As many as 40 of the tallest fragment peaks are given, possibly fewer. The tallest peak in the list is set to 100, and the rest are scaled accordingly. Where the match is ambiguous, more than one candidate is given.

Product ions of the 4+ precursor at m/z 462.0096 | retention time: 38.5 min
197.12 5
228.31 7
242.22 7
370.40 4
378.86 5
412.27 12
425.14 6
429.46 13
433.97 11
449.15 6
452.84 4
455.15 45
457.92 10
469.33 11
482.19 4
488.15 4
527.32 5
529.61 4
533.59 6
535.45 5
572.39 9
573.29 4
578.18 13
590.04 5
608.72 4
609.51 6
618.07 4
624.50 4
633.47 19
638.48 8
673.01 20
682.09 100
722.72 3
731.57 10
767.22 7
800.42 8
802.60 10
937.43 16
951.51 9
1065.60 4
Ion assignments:
242.22  b2
412.27  y4
455.15  b9++ or y12+++
457.92  prec-H2O++++
469.33  y8++
488.15  y13+++
527.32  y5
533.59  y9++
535.45  y15+++
572.39  y16-H2O+++ or y16-NH3+++
578.18  y16+++
590.04  y10++
624.50  y11-H2O++
633.47  y11++
673.01  y12-H2O++
682.09  y12++
731.57  y13++
767.22  y14++
800.42  y7
802.60  y15++
937.43  y8
1065.60  y9
Candidate peptides:
#1 IKAAVPSIKHC[+57.0215]LDHGAK - 99%
Formula: C81H137N25O22S
Mass error: +0.1 ppm
Bond coverage: 12 of 16
Protein: Phosphoglycerate kinase (PGK1, A0A6J0SUG5)
Location: 40-56
Organism: Pogona vitticeps
Observed mass: 1844.009 Da

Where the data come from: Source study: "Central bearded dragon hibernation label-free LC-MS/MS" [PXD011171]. Organism: Pogona vitticeps. Enzyme: trypsin. Measured on Orbitrap Fusion Lumos. The fragment scans are low resolution (about ±0.5 m/z).